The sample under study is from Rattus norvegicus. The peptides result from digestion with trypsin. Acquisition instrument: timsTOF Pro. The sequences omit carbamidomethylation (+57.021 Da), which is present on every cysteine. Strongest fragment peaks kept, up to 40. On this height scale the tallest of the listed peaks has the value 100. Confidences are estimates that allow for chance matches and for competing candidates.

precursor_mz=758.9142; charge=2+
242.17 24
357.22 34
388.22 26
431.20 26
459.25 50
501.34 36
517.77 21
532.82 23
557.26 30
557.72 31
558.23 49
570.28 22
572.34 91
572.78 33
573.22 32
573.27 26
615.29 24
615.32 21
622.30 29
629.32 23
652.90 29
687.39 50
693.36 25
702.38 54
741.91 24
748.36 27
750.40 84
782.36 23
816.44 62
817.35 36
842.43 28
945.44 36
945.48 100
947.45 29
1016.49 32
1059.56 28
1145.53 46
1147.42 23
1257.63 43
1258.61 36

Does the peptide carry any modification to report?
No reportable modification.

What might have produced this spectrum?
KSTAALEEDAQILK
Confidence: secure, 99%
Other candidates: none

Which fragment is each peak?
b(4) = 388.22 | b(5) = 459.25 | y(4) = 501.34 | b(6) = 572.34 | b(11) 2+ = 572.78 | b(12) 2+ = 629.32 | y(6) = 687.39 | prec-NH3 2+ = 750.40 | y(7) = 816.44 | b(9) = 945.44 | y(8) = 945.48 | b(10) = 1016.49 | b(12) = 1257.63

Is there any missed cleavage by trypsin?
1 missed, following K1.

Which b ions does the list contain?
b4, b5, b6, b9, b10, b11 and b12.